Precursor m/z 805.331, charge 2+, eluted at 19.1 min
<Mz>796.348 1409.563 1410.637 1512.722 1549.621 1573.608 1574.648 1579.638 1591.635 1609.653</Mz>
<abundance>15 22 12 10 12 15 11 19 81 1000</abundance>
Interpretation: AEYAGGEGNANYSIR with a calcium ion in place of two protons (+37.947 Da); the site is not settled
How sure: tentative, 40%
Next best: something else - tentative, 60%
Precursor neutral mass: 1608.647 Da
Explained peaks:
| m/z | ion |
|---|---|
| 1609.653 | parent |
| 1409.563 | y13 |

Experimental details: The sample originates from Caulobacter vibrioides NA1000. Experimental condition: strain: NA1000; medium: PYE. Proteins were subjected to digestion with trypsin. Note that the instrument was timsTOF Pro.